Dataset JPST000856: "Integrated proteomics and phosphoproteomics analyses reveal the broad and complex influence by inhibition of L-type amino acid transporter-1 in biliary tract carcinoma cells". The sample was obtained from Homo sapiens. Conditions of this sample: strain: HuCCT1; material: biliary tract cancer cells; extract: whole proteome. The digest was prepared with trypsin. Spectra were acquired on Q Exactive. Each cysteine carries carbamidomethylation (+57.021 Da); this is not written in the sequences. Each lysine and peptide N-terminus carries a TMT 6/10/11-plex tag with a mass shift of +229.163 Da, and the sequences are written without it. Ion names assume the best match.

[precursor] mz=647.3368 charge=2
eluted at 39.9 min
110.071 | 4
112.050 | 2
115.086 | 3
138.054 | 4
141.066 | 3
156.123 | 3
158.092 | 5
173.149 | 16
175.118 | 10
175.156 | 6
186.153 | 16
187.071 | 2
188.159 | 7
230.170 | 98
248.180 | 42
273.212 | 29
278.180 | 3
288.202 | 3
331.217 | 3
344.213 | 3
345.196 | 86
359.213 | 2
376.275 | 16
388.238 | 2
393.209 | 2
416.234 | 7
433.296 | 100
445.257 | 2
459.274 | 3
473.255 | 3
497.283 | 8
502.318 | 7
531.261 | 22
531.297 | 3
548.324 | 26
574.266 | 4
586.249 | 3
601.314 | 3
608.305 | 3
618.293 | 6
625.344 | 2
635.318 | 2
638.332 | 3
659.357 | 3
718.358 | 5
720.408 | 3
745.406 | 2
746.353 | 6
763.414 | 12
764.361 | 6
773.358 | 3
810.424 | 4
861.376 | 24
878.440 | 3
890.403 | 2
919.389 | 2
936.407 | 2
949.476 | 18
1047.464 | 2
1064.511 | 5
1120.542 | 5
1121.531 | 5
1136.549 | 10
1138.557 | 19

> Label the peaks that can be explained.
{"187.071": "internal AD", "230.170": "whole tag", "345.196": "b_1", "376.275": "y_1", "388.238": "a_2", "416.234": "b_2", "433.296": "y_2", "531.261": "b_3", "531.297": "y_3-NH3", "548.324": "y_3", "618.293": "b_4", "638.332": "parent-H2O(2+)", "659.357": "y_4-NH3", "718.358": "a_5", "745.406": "y_5-H2O", "746.353": "b_5", "763.414": "y_5", "861.376": "b_6", "878.440": "y_6", "949.476": "y_7"}

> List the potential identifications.
N[+0.9840]ADSQN[+0.9840]GK (prob. 99%)